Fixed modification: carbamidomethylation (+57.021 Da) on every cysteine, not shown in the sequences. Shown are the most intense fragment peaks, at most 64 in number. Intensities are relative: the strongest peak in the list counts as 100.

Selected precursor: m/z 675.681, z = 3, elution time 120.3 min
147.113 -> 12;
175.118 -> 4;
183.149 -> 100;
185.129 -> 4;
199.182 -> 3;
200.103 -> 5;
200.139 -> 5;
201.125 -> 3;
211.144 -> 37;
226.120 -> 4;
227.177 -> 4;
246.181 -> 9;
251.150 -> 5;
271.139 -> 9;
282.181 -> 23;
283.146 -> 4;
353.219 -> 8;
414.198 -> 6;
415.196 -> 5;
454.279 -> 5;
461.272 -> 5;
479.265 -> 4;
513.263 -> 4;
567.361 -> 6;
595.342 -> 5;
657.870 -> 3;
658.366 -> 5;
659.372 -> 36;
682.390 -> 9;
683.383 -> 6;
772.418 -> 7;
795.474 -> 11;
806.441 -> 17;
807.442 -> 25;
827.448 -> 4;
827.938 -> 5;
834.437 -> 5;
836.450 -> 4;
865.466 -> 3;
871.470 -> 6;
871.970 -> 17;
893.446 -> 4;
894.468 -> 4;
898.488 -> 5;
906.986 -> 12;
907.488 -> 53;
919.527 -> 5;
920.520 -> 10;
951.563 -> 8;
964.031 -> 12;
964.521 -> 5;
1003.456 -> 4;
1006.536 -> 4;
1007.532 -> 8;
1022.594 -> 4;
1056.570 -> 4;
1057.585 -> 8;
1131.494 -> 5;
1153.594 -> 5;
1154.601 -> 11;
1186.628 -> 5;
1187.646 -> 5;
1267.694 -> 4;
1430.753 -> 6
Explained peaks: 147.113 -> y1 +K | 454.279 -> y4 +HLG | 567.361 -> y5 +I | 682.390 -> y6 +D | 795.474 -> y7 +I | 951.563 -> y9 +GV | 1022.594 -> y10 +A | 683.383 -> y13++ +LTE | 1131.494 -> b10 | 226.120 -> b2-H2O
Sequence: DKWDDLTEAGVIDIHLGK - 0.90
Mods: none | Theoretical neutral mass: 2024.0215 Da | Explained intensity: 11% | Backbone bonds with an ion: 9 of 17 | Protein: Podocalyxin (Podxl, Q9WTQ2) | Position in protein: 357-374 | Species: Rattus norvegicus | Neutral mass: 2024.021 Da | Order not fixed by the main ion series: D1-D5, L6-E8, H15-G17

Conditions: Organism(s): Rattus norvegicus. Recorded for this sample: strain: Sprague-Dawley; material: liver; treatment: disulfiram; dose: 100 mg/kg body weight; medium: standard diet; time: 12 weeks. The proteins underwent trypsin digestion. The peptide ions were fragmented by HCD; the mass spectrometer was Q Exactive.